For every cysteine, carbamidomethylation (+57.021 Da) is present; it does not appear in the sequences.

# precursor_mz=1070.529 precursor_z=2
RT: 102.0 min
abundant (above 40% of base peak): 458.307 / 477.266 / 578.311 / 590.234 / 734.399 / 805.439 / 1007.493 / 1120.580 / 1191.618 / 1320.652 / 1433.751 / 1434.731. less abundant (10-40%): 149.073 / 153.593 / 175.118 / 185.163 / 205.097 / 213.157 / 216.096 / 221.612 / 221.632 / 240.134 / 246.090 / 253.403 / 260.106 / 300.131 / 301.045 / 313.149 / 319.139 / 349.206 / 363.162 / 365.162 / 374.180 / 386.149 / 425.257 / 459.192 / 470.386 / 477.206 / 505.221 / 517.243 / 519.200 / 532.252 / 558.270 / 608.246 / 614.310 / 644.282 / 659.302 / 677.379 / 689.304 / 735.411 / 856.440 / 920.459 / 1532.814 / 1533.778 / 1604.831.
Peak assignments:
349.206	y3
477.266	y5
578.311	y6
677.379	y7
734.399	y8
805.439	y9
920.459	y10
1007.493	y11
1120.580	y12
1191.618	y13
1320.652	y14
1433.751	y15
1532.814	y16
246.090	b3
608.246	b7
519.200	b6-H2O
590.234	b7-H2O
689.304	b8-H2O
185.163	int. VL-CO
205.097	int. GF
213.157	int. VL
216.096	int. GSA
319.139	int. GGFG
363.162	int. FGSA
ID: MGGFGSAVLEALSDAGVTGATTK
Reliability: 99%
Modified residues: none | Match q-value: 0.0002 | From protein: 1-deoxy-D-xylulose-5-phosphate synthase (dxs, A0A0K2G973) | Position in protein: 563-585 | Protein's organism: Nitrospira moscoviensis | Observed mass: 2139.043 Da | Order not shown by the fragments: M1-G3, F4-A7, G19-A20, T21-K23

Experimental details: Taxonomy: Nitrospira moscoviensis. Conditions of this sample: run type: fraction series; strain: M-1; genome: NZ_CP011801.1; material: cells; medium: NOB mineral salts medium with nitrite; setting: membrane bioreactor, steady state; extract: soluble protein fraction, high pH reversed-phase fractionated; fraction: high pH fraction 7. The proteins were cleaved with trypsin. For these measurements the instrument was Q Exactive.